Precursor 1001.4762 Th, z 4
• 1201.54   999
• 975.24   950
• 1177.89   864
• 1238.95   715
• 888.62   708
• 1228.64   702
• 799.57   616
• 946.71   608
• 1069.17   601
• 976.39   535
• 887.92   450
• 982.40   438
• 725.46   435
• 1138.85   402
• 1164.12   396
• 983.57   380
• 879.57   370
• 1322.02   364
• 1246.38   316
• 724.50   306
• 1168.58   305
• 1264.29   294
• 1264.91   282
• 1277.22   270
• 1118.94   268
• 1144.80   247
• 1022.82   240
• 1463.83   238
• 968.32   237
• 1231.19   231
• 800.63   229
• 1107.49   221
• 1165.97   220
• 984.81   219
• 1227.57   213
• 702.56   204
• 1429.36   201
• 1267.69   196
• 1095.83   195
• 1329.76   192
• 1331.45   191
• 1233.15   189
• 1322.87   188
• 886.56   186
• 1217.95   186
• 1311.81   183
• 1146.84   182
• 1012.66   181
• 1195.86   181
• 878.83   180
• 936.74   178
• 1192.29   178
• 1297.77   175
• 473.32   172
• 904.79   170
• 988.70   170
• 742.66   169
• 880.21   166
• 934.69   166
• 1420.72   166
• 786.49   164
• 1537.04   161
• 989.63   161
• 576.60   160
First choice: HMNPC(cam)GVGIGDTIEQAFQHAYEADSQSIFGGIVALNR
Assignment confidence: 90%
Could also be: nothing close
PTMs: carbamidomethylation on C5; Formula: C173H264N50O56S2; Monoisotopic mass: 4001.8789 Da; Matched intensity: 41%; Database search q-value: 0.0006; Source protein: Bifunctional purine biosynthesis protein PurH (purH, A6QFT1); Protein's organism: Staphylococcus aureus; Stretches of unproven order: H1-Y21, S25-Q26, G31-I32, L35-N36
Annotated peaks:
* 473.32 = y4
* 724.50 = y7-H2O
* 742.66 = y7
* 799.57 = y8
* 800.63 = y8 13C
* 946.71 = y9
* 982.40 = b27+++
* 1069.17 = b29+++
* 1138.85 = b11 or b32-H2O+++
* 1144.80 = b32+++
* 1146.84 = y11
* 1164.12 = b21++
* 1177.89 = b33+++
* 1201.54 = b34+++
* 1228.64 = b22++
* 1264.29 = b23++
* 1277.22 = b36+++
* 1322.02 = b24++
* 1429.36 = b26++
* 1463.83 = b14-H2O or b27-H2O++

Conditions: The analysed material came from Staphylococcus aureus subsp. aureus str. Newman. Glass-bead lysis, TCEP reduction, iodoacetamide alkylation, tryptic in-solution digest, C18 ZipTip desalting; nanoLC (20 cm C18, 180 min acetonitrile gradient) on Orbitrap Elite/Velos Pro, full scan at 60,000 resolution, top-20 CID MS/MS in ion trap. The peptides come from proteins digested with trypsin. Fragmentation technique: CID. MS2 resolution: low (0.5 m/z tolerance).